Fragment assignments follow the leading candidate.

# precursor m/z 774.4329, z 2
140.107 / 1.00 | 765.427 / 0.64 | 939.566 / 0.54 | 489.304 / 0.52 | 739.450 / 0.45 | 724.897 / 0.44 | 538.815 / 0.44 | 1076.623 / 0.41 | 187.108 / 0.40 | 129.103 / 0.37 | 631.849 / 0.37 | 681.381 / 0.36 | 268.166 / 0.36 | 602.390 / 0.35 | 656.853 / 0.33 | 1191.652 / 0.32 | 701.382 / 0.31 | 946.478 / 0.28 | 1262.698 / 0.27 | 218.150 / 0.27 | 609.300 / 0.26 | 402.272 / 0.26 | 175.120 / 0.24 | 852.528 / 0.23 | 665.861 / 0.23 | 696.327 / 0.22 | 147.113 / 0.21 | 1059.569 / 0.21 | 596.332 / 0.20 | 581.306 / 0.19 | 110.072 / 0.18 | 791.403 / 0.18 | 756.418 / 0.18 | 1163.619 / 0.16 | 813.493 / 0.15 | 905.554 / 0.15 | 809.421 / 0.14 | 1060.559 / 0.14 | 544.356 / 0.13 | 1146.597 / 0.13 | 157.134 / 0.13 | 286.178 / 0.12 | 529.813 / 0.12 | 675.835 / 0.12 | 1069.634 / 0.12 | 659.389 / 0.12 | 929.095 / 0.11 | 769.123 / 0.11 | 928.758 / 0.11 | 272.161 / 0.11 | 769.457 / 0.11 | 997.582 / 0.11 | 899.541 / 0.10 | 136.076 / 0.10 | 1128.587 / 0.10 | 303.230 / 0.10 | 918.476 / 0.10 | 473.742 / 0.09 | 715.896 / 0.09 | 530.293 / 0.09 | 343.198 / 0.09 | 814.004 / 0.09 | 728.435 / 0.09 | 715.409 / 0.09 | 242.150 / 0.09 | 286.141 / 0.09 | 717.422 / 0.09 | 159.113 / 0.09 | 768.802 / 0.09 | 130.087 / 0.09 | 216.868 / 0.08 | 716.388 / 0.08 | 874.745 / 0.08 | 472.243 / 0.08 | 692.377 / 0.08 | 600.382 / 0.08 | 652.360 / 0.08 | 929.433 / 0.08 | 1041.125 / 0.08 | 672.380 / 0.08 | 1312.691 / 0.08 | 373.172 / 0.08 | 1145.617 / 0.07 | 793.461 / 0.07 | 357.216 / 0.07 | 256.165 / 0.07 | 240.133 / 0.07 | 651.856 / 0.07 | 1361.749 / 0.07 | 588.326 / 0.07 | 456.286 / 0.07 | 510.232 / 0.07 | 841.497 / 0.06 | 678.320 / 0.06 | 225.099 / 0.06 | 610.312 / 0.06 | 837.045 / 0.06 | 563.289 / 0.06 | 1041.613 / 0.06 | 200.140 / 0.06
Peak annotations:
147.113 → y1 +K
218.150 → y2 +A
402.272 → y3 +K(+56.03)
489.304 → y4 +S
602.390 → y5 +L
739.450 → y6 +H
852.528 → y7 +L
939.566 → y8 +S
1076.623 → y9 +H
538.815 → y9^2
1191.652 → y10 +D
596.332 → y10^2
1262.698 → y11 +A
631.849 → y11^2
1361.749 → y12 +V
681.381 → y12^2
724.897 → y13^2 +S
187.108 → b2 +VS
286.178 → b3 +V
357.216 → b4 +A
472.243 → b5 +D
609.300 → b6 +H
696.327 → b7 +S
809.421 → b8 +L
946.478 → b9 +H
473.742 → b9^2
1059.569 → b10 +L
1146.597 → b11 +S
665.861 → b12^2 +K(+56.03)
701.382 → b13^2 +A
129.103 → y1-H2O
130.087 → y1-NH3
200.140 → y2-H2O
529.813 → y9-H2O^2
672.380 → y12-H2O^2
715.896 → y13-H2O^2
716.388 → y13-NH3^2
268.166 → b3-H2O
678.320 → b7-H2O
791.403 → b8-H2O
1128.587 → b11-H2O
1312.691 → b12-H2O
656.853 → b12-H2O^2
692.377 → b13-H2O^2
159.113 → a2
581.306 → a6
918.476 → a9
765.427 → prec-H2O^2
225.099 → int. HS
256.165 → int. K(+56.03)A
272.161 → int. SK(+56.03)
286.141 → int. VAD
343.198 → int. SK(+56.03)A
373.172 → int. SVAD
456.286 → int. LSK(+56.03)A
110.072 → imm. H
Leading candidate: VSVADHSLHLSK(+56.03)AK
How sure: fairly high, 90%
Modified residues: propionylation on K12; Molecular formula: C68H114N20O21; Theoretical neutral mass: 1546.8467 Da; Precursor mass error: +2.9 ppm; Share of listed intensity explained: 69%; Cleavages seen: 13 of 13; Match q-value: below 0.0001; Protein match: Peroxiredoxin-4 (PRDX4, Q13162); Position in protein: 67-80; Precursor neutral mass: 1546.851 Da; Order taken from the database: none

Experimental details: The analysed material came from Homo sapiens. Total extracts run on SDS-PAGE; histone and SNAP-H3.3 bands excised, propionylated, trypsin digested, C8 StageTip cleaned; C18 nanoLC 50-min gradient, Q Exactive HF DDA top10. Experimental condition: strain: U2OS; material: cells (histone gel bands from total extract). Digestion was done with trypsin. Measured on Q Exactive HF (HCD).